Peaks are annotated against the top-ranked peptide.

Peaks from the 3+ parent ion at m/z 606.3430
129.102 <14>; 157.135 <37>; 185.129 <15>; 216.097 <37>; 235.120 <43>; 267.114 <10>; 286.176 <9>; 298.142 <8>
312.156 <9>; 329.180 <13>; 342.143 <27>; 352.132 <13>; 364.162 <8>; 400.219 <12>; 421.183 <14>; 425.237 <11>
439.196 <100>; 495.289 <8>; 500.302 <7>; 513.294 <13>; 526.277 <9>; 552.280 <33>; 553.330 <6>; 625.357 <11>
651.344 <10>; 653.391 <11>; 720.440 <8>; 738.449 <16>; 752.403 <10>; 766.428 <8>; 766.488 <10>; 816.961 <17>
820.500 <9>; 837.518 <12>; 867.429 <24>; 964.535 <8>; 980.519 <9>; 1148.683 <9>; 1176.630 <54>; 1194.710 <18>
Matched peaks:
439.20 → y4
1176.63 → y11
235.12 → internal PH
216.10 → internal TN
157.14 → a2
552.28 → y5
342.14 → y3
867.43 → y8
816.96 → y15++
738.45 → b7
185.13 → b2
421.18 → y4-H2O
513.29 → b5
837.52 → b8
400.22 → b4
625.36 → internal PVLDTV
752.40 → y7
651.34 → y6
980.52 → y9
1148.68 → b11-H2O
286.18 → b3
820.50 → b8-NH3
364.16 → internal PHE
495.29 → b5-H2O
766.43 → y14++
720.44 → b7-H2O
Ranked matches:
1. AITNIKPVLDTVLPHEG | 99%
Mods: none; Precursor mass error: -1.3 ppm; Explained intensity: 79%; Bond coverage: 13 of 16; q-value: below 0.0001

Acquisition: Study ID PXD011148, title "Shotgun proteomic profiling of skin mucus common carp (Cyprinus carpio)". Sample species: Cyprinus carpio. Sample conditions: material: skin mucus; treatment: non-exposed control; group: non-exposed control. Peptides were generated by digestion with trypsin. Instrument: TripleTOF 5600.